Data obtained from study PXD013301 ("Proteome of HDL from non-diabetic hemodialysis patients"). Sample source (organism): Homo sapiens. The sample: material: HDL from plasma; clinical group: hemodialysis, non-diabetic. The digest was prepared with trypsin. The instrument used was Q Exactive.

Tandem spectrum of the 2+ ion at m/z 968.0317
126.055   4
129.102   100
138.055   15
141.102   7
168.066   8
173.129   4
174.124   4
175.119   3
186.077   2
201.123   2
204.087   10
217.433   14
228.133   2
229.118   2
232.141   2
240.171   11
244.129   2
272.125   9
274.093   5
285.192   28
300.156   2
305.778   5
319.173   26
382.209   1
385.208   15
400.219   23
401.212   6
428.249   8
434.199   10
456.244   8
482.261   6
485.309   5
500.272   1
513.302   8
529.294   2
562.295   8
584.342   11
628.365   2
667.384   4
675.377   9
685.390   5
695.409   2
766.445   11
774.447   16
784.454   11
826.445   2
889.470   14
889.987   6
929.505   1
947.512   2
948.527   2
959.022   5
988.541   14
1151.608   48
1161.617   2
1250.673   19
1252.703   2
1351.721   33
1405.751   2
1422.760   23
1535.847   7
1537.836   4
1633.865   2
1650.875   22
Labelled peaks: y1 +R 175.12, y2 +G 232.14, y3 +S 319.17, y4 +D 434.20, y5 +K 562.30, y6 +L 675.38, y7 +V 774.45, y8 +D 889.47, y9 +V 988.54, y10 +Y 1151.61, y11 +V 1250.67, y12 +T 1351.72, y13 +A 1422.76, y14 +L 1535.85, y15 +D 1650.88, y16^2+ +K 889.99, b2 +[Carbamidomethyl]-VK 285.19, b3 +D 400.22, b4 +L 513.30, b5 +A 584.34, b6 +T 685.39, b7 +V 784.45, b8 +Y 947.51, b10 +VD 1161.62, b3-18 382.21, b6-18 667.38, b7-18 766.45, b8-18 929.51, a1 129.10, a4 485.31, parent-18^2+ 959.02, internal TV-28 173.13, internal TV 201.12, internal DL 229.12, internal KD 244.13, internal DLA 300.16, internal KDLA 428.25
Likeliest peptide: [Carbamidomethyl]-VKDLATVYVDVLKDSGR
Assignment confidence: 85%
Mass error: +0.8 ppm | Matched intensity: 77% | Bond coverage: 16 of 16 | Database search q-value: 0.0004 | Source protein: Apolipoprotein A-I (APOA1, P02647) | Residues: 35-51 | Species: Homo sapiens | Neutral mass: 1934.049 Da | Residues the ladder does not order: none